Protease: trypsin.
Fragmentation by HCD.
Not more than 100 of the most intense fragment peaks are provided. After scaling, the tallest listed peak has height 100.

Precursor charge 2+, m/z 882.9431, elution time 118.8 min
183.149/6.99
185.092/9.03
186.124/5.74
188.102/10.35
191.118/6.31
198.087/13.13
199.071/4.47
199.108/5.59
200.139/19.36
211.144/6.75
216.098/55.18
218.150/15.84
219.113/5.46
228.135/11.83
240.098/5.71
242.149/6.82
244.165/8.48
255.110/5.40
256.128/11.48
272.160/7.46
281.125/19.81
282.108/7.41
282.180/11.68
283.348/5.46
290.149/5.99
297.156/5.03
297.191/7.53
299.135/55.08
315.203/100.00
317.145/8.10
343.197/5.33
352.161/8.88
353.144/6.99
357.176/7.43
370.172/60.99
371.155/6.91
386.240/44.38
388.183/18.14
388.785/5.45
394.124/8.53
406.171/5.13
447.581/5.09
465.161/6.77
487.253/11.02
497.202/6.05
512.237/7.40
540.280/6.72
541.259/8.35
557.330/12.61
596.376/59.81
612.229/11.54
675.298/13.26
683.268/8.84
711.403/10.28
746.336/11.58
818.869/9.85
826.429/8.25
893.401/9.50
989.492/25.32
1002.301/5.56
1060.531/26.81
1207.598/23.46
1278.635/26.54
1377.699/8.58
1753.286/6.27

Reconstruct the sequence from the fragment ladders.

The neutral mass of the precursor (m/z 882.9431, 2+) is 1763.872 Da.

y ions in order from the C-terminus, measured from water plus a proton (19.018):
y2 218.150: +199.132 = a gap (could be A + K, in either order)
y3 315.203: +97.053 = P
y4 386.240: +71.037 = A
y6 596.376: +210.136 = a gap (could be L/I + P, in either order)
y7 711.403: +115.027 = D
y8 826.429: +115.026 = D
y9 989.492: +163.063 = Y
y10 1060.531: +71.039 = A
y11 1207.598: +147.067 = F
y12 1278.635: +71.037 = A
y13 1377.699: +99.064 = V
Spacing between the final y ion and MH+: 387.18 = residues not identified by this step

The b series goes from the N-terminus, and its starting value is a proton (1.007):
b2 216.098: +215.091 = a gap (could be N + T, or Q + S, in either order)
b3 317.145: +101.047 = T
b4 388.183: +71.038 = A
b5 487.253: +99.070 = V

Putting the steps together: <215.091>TAVAFAYDD<210.136>AP<199.132>. This is not a full sequence.

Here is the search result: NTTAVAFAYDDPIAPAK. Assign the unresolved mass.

- NT: calculated 215.091, observed 215.091
- PI: calculated 210.137, observed 210.136
- AK: calculated 199.132, observed 199.132
The peptide's calculated mass is 1763.873 Da.

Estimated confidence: 0.99
Peak identities: y3 (315.203), b4-H2O (370.172), y6 (596.376), b2 (216.098), b3-H2O (299.135), y4 (386.240), y10 (1060.531), y12 (1278.635), y9 (989.492), y11 (1207.598), y2-H2O (200.139), b4 (388.183), y2 (218.150), b2-H2O (198.087), int PIA (282.180), b5 (487.253), a2 (188.102), y7 (711.403), y13 (1377.699), int YDD (394.124), b6-NH3 (541.259), y8 (826.429), b3 (317.145), y3-H2O (297.191), int TAV (272.160), int PI-CO (183.149), b4-NH3 (371.155), int AVA (242.149), int AYDD (465.161), int PI (211.144), b6-H2O (540.280), int AF-CO (191.118), int FAYD (497.202), int AFA (290.149), int AF (219.113), int TAVA (343.197), b2-NH3 (199.071)